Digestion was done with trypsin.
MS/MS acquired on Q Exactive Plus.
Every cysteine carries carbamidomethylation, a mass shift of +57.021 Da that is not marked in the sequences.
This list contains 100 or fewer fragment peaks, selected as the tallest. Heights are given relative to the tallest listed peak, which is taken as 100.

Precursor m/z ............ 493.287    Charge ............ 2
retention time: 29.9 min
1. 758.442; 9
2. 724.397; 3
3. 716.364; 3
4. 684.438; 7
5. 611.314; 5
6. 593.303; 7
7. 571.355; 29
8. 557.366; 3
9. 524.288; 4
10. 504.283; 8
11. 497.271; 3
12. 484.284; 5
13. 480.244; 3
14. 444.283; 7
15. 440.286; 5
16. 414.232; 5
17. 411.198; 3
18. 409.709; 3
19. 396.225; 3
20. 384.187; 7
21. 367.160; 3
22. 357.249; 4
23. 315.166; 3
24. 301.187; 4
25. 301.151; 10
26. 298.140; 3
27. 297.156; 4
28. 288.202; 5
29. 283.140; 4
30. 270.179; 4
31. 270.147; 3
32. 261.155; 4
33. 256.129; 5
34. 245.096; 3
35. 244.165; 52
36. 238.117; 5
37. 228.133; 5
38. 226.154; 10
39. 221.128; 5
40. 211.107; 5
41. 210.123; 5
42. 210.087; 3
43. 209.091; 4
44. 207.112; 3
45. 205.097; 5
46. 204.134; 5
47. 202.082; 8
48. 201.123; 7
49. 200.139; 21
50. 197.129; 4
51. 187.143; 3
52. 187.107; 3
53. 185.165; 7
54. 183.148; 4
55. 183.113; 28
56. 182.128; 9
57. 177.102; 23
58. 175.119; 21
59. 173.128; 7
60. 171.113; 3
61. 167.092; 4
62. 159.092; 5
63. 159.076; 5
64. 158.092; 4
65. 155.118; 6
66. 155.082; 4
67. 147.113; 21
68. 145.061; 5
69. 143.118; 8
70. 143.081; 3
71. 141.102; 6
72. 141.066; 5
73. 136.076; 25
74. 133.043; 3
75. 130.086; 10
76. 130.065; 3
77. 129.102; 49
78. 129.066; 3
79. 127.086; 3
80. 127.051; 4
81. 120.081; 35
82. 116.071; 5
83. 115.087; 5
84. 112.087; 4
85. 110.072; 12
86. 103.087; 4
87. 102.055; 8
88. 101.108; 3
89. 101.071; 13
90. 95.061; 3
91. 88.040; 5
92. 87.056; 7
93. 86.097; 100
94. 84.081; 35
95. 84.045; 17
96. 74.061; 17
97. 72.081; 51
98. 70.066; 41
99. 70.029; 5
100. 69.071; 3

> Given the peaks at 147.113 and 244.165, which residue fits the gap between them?
Measured gap 97.052 versus residue mass 97.053: a match to proline (P).

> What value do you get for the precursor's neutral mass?
By the relation M = (m/z − 1.00728) × 2, M is 984.559 Da.

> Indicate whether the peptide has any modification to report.
None to report.

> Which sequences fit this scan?
QVSNISLPK
Estimated probability: 0.99
Runners-up: none close

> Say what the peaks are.
imm(P) = 70.066, imm(V) = 72.081, imm(Q-NH3) = 84.045, imm(K-NH3) = 84.081, imm(L/I) = 86.097, imm(N) = 87.056, a1 = 101.071, imm(K) = 101.108, y1-H2O = 129.102, y1-NH3 = 130.086, y1 = 147.113, a2 = 200.139, b2-H2O = 210.123, b2-NH3 = 211.107, y2-H2O = 226.154, b2 = 228.133, y2 = 244.165, y5-H2O++ = 270.179, internal VSN-H2O = 283.140, b3-H2O = 297.156, b3-NH3 = 298.140, internal VSN = 301.151, b3 = 315.166, y3 = 357.249, b4-H2O = 411.198, internal VSNI = 414.232, y4 = 444.283, precursor-H2O++ = 484.284, y5 = 557.366, b6-H2O = 611.314, b7-H2O = 724.397, y7 = 758.442

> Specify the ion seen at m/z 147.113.
Peak at m/z 147.113, assigned y1: the last residue (K), charge 1+.

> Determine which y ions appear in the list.
y1, y2, y3, y4, y5 and y7.

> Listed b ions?
b2 and b3.

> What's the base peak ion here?
Ion imm(L/I) is the peak at m/z 86.097: the immonium ion of leucine or isoleucine.